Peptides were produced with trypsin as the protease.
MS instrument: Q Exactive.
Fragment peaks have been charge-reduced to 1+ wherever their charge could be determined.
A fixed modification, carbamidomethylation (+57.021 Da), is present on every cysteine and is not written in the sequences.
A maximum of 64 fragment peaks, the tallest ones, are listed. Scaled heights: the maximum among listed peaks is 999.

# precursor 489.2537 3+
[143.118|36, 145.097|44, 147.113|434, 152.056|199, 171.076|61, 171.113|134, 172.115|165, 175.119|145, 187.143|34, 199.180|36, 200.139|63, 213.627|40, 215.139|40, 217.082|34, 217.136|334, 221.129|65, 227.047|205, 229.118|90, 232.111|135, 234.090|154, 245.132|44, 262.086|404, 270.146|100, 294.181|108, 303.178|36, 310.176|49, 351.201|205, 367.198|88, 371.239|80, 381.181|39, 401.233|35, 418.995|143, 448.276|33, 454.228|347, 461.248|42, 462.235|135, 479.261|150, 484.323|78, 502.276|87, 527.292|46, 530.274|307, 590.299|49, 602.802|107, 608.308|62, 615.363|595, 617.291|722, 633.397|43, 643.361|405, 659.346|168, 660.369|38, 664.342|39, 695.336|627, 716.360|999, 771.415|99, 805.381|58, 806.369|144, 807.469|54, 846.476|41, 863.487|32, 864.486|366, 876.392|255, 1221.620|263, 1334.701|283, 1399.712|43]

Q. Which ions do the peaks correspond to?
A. 147.113 is y1 +K; 294.181 is y2 +F; 351.201 is y3 +G; 479.261 is y4 +Q; 608.308 is y5 +E; 695.336 is y6 +S; 1221.620 is y10; 1334.701 is y11 +I; 245.132 is b2 +MI; 401.233 is b3 +R; 530.274 is b4 +E; 643.361 is b5 +I; 771.415 is b6 +Q; 461.248 is y4-H2O; 462.235 is y4-NH3; 590.299 is y5-H2O; 805.381 is y7-H2O; 806.369 is y7-NH3; 602.802 is y10-NH3^2+; 659.346 is y11-NH3^2+; 217.136 is a2; 502.276 is a4; 615.363 is a5; 527.292 is internal REIQ

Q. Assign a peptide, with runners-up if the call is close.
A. MIREIQSEQGFK [firm]

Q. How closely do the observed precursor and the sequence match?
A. The theoretical value, m/z 489.2538, yields a relative error of -0.2 ppm.

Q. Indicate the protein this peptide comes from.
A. Vitellogenin-3 (vit-3, Q9N4J2), residues 1064 to 1075 (shared; other genes: 2).